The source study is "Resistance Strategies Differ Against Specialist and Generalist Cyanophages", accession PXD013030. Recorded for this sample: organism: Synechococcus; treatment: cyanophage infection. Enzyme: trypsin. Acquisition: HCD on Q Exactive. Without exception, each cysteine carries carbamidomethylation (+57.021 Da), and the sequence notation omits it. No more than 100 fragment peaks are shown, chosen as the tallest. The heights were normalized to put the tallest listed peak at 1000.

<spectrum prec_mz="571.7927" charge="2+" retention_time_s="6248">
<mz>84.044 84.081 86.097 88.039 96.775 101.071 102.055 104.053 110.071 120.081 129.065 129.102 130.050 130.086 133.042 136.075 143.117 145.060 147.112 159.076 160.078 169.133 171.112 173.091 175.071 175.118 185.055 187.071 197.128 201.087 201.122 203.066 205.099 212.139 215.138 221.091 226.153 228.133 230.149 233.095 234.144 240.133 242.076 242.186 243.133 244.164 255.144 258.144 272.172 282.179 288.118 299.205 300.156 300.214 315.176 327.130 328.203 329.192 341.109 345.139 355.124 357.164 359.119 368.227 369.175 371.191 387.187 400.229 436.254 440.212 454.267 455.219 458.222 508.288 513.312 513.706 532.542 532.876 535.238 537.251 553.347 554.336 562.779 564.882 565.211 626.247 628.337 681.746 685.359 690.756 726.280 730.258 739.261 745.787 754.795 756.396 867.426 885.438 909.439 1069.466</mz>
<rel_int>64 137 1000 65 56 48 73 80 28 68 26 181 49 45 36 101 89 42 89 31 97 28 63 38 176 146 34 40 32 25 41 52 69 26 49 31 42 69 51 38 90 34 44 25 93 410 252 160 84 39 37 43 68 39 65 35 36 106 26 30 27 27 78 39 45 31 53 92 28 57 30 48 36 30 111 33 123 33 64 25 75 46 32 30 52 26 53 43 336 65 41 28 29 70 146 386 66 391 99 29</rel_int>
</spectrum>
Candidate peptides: none found